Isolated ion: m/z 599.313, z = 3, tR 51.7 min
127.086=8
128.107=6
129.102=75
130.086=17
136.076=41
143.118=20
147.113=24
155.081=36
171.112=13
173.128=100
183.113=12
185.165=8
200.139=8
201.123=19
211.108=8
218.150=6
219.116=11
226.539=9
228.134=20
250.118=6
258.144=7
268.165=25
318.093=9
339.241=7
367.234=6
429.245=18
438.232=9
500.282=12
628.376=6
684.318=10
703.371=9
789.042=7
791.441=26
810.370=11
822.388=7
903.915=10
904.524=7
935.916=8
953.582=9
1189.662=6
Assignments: {"y1-H2O": 129.102, "y1-NH3": 130.086, "imm Y": 136.076, "y1": 147.113, "a2": 200.139, "y2-NH3": 201.123, "b2-NH3": 211.108, "y2": 218.150, "b2": 228.134, "y4": 429.245, "y5": 500.282, "y6": 628.376, "y13 2+": 703.371, "y7": 791.441, "y8": 904.524, "y11": 1189.662}
Candidate sequences:
* LNYSEGDLIYKAPNAK (very strong)
Modifications: none; Chemical formula: C81H126N20O26; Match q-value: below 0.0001

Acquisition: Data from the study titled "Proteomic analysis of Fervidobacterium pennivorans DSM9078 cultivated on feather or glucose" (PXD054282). The biological material was derived from Fervidobacterium pennivorans DSM 9078. Experimental condition: strain: DSM 9078; genome: CP003260. The sample was digested using trypsin. The data come from Orbitrap Exploris 480.